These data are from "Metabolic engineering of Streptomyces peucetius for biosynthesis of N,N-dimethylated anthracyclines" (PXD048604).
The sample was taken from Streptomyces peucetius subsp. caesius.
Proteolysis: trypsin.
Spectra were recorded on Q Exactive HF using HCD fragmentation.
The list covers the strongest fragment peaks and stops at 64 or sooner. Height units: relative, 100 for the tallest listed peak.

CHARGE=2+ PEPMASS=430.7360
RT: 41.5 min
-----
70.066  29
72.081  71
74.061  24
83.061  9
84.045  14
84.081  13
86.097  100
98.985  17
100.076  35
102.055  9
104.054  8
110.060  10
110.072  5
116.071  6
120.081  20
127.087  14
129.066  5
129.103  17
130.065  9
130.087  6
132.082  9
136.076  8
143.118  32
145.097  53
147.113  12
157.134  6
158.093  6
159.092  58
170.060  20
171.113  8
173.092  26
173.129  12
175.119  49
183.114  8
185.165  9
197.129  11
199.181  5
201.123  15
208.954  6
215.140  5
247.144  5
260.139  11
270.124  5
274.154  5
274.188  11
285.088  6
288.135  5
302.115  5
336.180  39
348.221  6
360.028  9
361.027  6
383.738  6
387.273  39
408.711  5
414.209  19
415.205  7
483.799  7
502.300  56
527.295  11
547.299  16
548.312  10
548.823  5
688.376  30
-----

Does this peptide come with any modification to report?
Modifications to report: none.

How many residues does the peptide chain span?
The peptide is 7 residues long.

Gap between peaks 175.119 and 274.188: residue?
The observed gap, 99.069, agrees with the residue mass of valine (V), 99.068.

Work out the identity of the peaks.
imm(V) (72.081) | imm(T) (74.061) | imm(L/I) (86.097) | a2 (145.097) | y1-NH3 (158.093) | imm(W) (159.092) | b2 (173.092) | y1 (175.119) | internal TW-CO (260.139) | internal TW-H2O (270.124) | y2 (274.188) | internal TW (288.135) | internal WD (302.115) | y5-NH3++ (336.180) | y3 (387.273) | y4 (502.300) | y5 (688.376)

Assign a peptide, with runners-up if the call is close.
1. ATWDLVR, high, 95%